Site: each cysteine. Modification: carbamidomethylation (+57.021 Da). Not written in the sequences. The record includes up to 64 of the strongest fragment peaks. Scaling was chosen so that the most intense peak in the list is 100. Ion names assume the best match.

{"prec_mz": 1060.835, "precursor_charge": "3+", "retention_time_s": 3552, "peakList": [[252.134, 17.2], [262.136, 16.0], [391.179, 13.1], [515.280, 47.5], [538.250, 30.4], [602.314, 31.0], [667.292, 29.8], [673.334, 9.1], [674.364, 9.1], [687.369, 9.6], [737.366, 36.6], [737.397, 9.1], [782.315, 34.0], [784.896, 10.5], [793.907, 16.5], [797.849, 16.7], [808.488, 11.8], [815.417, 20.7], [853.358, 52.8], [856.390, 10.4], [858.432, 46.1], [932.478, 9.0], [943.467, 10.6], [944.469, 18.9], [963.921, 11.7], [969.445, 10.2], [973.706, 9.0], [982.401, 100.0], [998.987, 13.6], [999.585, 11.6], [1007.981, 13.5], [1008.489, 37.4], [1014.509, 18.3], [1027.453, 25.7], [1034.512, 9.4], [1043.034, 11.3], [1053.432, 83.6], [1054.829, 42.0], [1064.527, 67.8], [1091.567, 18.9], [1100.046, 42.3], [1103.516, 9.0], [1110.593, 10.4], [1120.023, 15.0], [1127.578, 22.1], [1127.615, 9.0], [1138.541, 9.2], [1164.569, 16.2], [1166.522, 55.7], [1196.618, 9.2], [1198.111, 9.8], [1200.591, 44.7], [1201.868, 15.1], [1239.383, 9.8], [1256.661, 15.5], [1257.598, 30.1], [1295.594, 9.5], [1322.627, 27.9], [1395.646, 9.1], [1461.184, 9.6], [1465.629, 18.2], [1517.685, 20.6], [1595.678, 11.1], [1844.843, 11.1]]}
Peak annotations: y2 262.14; y3 391.18; y4 538.25; y5 667.29; y6 782.32; y7 853.36; y8 982.40; y9 1053.43; y10 1166.52; y13 1465.63; y14 2+ 797.85; y17 2+ 1027.45; b7 815.42; b8 943.47; b9 1014.51; b10 1127.58; b12 2+ 737.37; b13 2+ 793.91; b14 2+ 858.43; b17 2+ 1007.98; b18 2+ 1064.53; b19 2+ 1100.05; b20 2+ 1164.57; b22 2+ 1257.60; b24 2+ 1395.65; b26 2+ 1517.69; y22-H2O 2+ 1295.59; b13-H2O 2+ 784.90; b17-H2O 2+ 998.99; prec-H2O 3+ 1054.83
Shortlist:
* KIEDSIEQAIQW[Dioxidation]LEGNQLAEADEFEDK	85%
Mods: dioxidation on W12 | Molecular formula: C137H210N34O53 | Monoisotopic mass: 3179.4782 Da | Share of listed intensity explained: 64% | Cleavages seen: 17 of 26 | Observed mass: 3179.483 Da | Order taken from the database: K1-E7, Q11-W12, G15-Q17

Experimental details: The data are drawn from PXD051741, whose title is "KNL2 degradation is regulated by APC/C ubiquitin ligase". The sample was sourced from Arabidopsis thaliana. The study asks how the kinetochore protein KNL2 is degraded in Arabidopsis and tests the role of the APC/C ubiquitin ligase. Tagged KNL2 was affinity-purified from Arabidopsis suspension cells, and the co-purified proteins were identified by gel-based LC-MS/MS to find interaction partners, including ubiquitin-pathway proteins. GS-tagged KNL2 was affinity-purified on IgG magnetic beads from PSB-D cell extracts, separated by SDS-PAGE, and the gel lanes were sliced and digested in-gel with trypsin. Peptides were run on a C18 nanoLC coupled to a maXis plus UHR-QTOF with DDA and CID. Enzyme: trypsin. Which instrument? maXis.